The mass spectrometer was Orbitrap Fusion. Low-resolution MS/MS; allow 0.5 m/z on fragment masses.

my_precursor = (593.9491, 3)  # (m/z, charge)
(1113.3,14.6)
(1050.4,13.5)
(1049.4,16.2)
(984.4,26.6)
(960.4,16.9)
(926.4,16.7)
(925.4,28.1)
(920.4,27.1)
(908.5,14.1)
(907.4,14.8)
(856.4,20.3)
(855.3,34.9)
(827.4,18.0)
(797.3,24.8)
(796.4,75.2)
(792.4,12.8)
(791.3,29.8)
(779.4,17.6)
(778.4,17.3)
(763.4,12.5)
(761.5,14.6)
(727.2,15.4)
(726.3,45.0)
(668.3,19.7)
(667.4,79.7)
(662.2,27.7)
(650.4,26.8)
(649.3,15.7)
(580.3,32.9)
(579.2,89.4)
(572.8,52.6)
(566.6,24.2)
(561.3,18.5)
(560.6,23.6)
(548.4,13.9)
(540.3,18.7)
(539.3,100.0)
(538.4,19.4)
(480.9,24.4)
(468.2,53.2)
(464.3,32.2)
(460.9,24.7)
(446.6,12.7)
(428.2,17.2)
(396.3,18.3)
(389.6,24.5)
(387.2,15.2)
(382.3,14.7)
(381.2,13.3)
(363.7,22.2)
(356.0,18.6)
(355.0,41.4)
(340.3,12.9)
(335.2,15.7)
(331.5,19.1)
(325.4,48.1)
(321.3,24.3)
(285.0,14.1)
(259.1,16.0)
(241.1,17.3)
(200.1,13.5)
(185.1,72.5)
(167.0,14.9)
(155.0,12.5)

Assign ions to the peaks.
185.1 [y1], 321.3 [y2], 335.2 [b3], 363.7 [b6++], 428.2 [b7++], 464.3 [b4], 468.2 [y3], 539.3 [y4], 540.3 [y4 iso1], 548.4 [b9-H2O++], 561.3 [b5-H2O], 579.2 [b5], 580.3 [b5 iso1], 650.4 [y5-NH3 or y10-NH3++], 667.4 [y5], 668.3 [y5 iso1], 726.3 [b6], 727.2 [b6 iso1], 778.4 [y6-H2O], 779.4 [y6-NH3], 796.4 [y6], 797.3 [y6 iso1], 855.3 [b7], 856.4 [b7 iso1], 925.4 [y7], 926.4 [y7 iso1], 984.4 [b8]

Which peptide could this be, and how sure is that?
R[+10.0083]PAEDM[+15.9949]EEEQAFK[+8.0142]R[+10.0083] 0.99

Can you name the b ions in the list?
b3, b4, b5, b6, b7 and b8.

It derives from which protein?
Heterogeneous nuclear ribonucleoprotein K (HNRNPK, P61978), residues 22 to 35.

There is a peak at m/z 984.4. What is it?
The peak at m/z 984.4 belongs to b8, i.e. the first 8 residues (RPAEDMEE), charge 1+.